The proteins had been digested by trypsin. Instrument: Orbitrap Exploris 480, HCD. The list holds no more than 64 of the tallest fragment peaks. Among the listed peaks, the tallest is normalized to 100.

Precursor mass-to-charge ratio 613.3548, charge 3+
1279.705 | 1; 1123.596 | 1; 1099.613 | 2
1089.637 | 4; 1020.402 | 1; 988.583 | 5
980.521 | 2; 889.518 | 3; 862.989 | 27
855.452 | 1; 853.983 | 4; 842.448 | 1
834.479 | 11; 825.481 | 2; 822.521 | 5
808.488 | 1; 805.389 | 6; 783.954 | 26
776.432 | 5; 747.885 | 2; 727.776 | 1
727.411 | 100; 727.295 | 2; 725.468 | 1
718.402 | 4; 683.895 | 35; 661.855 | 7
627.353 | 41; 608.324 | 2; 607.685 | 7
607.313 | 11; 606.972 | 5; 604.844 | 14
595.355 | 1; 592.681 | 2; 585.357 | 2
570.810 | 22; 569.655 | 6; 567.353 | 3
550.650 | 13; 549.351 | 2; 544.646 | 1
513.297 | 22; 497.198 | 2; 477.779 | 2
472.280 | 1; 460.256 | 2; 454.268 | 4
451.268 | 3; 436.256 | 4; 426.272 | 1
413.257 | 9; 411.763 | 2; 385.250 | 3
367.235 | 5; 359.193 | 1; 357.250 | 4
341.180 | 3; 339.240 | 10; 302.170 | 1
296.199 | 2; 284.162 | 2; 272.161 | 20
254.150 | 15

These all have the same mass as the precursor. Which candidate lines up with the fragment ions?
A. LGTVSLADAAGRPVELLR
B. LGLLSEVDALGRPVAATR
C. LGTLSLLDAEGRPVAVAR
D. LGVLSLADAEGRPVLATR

C, sequence LGTLSLLDAEGRPVAVAR.

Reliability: 0.99
Fragment ions: y8++ (413.257) | y9++ (477.779) | y10++ (513.297) | y11++ (570.810) | y12++ (627.353) | y13++ (683.895) | y14++ (727.411) | y15++ (783.954) | y16++ (834.479) | y17++ (862.989) | b3 (272.161) | b4 (385.250) | b5 (472.280) | b6 (585.357) | y6-NH3 (595.355) | y8-NH3 (808.488) | y11-NH3 (1123.596) | y14-H2O++ (718.402) | y17-H2O++ (853.983) | b3-H2O (254.150) | b4-H2O (367.235) | b5-H2O (454.268) | b6-H2O (567.353) | a4 (357.250) | parent-NH3+++ (607.685) | internal-TLS-H2O (284.162) | internal-TLS (302.170) | internal-GTLS (359.193)
Probably mixed in: HTVLPLDYLR (2+), giving b4 (451.268) | b7 (776.432) | y7 (889.518) | y8 (988.583) | y9 (1089.637)